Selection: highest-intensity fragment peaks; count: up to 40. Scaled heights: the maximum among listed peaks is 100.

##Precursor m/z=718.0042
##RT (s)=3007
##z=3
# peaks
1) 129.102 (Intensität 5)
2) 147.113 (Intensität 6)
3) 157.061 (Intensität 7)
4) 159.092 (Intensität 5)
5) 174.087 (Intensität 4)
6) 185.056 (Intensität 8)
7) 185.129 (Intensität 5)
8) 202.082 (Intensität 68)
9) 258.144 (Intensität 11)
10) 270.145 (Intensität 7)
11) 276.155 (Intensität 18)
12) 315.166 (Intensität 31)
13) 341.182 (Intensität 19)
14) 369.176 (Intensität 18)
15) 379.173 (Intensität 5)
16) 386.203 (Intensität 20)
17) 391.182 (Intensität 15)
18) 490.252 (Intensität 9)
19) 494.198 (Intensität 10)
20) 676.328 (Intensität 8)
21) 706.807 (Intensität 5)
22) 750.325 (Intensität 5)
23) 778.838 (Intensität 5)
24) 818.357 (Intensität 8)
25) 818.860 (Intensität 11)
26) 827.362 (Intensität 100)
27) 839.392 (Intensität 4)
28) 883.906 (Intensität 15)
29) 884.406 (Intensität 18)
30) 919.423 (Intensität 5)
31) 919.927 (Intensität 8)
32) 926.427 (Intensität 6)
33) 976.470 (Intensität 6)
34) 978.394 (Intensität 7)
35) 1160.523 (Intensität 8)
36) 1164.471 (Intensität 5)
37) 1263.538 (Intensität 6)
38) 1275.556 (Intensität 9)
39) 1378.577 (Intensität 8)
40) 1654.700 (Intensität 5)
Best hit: SNLAIPGSHDSFSYWVDEK, probability 99%
Molecular formula: C97H138N24O32
Calculated monoisotopic mass: 2150.9909 Da
Matched intensity: 87%
Bond coverage: 16 of 18
Species: Homo sapiens
Measured neutral mass: 2150.991 Da
Order not shown by the fragments: S1-N2, S11-F12
What each peak is: {"y1-H2O": 129.102, "y1": 147.113, "imm W": 159.092, "a2": 174.087, "b2-NH3": 185.056, "LA internal": 185.129, "b2": 202.082, "y2-H2O": 258.144, "y2": 276.155, "b3": 315.166, "b4-NH3": 369.176, "PGSH internal": 379.173, "b4": 386.203, "y3": 391.182, "y4": 490.252, "PGSHD internal": 494.198, "y5": 676.328, "y11^2+": 706.807, "y12^2+": 750.325, "y13^2+": 778.838, "y14-H2O^2+": 818.357, "y14-H2O^2+ M+1": 818.860, "y14^2+": 827.362, "y6": 839.392, "y15^2+": 883.906, "y15^2+ M+1": 884.406, "y16^2+": 919.423, "y16^2+ M+1": 919.927, "y7": 926.427, "y9": 1160.523, "y10": 1275.556}

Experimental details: Sampled organism(s): Homo sapiens. Fragmentation = HCD.